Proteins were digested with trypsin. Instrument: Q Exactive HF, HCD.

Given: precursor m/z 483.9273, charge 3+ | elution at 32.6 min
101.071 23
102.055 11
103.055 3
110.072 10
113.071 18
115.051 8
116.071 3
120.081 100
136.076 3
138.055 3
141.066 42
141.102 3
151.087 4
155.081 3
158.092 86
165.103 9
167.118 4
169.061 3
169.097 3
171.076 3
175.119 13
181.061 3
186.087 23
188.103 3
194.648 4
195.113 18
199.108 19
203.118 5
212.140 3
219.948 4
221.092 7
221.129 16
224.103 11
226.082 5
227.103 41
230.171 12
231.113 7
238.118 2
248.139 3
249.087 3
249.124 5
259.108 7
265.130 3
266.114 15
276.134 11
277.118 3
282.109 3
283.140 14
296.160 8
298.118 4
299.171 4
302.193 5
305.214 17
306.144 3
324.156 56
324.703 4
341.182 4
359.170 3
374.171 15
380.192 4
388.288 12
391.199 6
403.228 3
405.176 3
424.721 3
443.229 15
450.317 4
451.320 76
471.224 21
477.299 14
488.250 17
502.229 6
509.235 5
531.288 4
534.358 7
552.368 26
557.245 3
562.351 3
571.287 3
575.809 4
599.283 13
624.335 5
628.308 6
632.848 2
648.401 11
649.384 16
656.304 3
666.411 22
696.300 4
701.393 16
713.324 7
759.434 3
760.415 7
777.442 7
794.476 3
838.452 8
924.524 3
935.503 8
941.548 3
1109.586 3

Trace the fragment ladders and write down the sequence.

A precursor at m/z 483.9273 with charge 3+ means a neutral mass of 1448.760 Da.

y ladder (C-terminus first), start = water + proton (19.018):
y1 451.320: +432.302 = K(+304.21)
y2 552.368: +101.048 = T
y3 666.411: +114.043 = N
y4 794.476: +128.065 = Q
Whole peptide (MH+) minus the last y ion: 655.29 = an unresolved gap

b series read N-terminus first; origin at a proton (1.007):
b2 186.087: +185.080 = maybe A + N, or G + Q; order not shown
b3 283.140: +97.053 = P
b4 380.192: +97.052 = P
b5 509.235: +129.043 = E
b6 656.304: +147.069 = F

Combined: [gap 185.080]PPEFQNTK(tmtpro). These steps give only the mass of each gap.

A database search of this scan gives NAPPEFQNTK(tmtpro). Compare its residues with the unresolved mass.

Gap 185.080 -> NA (185.080)
Its calculated mass is 1448.758 Da, and the precursor gives 1448.760.

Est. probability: 0.99
What each peak is:
* 101.071 = immonium Q
* 102.055 = immonium E
* 120.081 = immonium F
* 158.092 = a2
* 169.061 = b2-NH3
* 186.087 = b2
* 265.130 = b3-H2O
* 266.114 = b3-NH3
* 283.140 = b3
* 305.214 = intact tag
* 306.144 = int PPE-H2O
* 324.156 = int PPE
* 324.703 = y3-H2O 2+
* 374.171 = int PEF
* 380.192 = b4
* 405.176 = int EFQ
* 451.320 = y1
* 471.224 = int PPEF
* 502.229 = int PEFQ
* 509.235 = b5
* 534.358 = y2-H2O
* 552.368 = y2
* 575.809 = y7-NH3 2+
* 599.283 = int PPEFQ
* 624.335 = y8-NH3 2+
* 628.308 = a6
* 632.848 = y8 2+
* 648.401 = y3-H2O
* 649.384 = y3-NH3
* 656.304 = b6
* 666.411 = y3
* 713.324 = int PPEFQN
* 777.442 = y4-NH3
* 794.476 = y4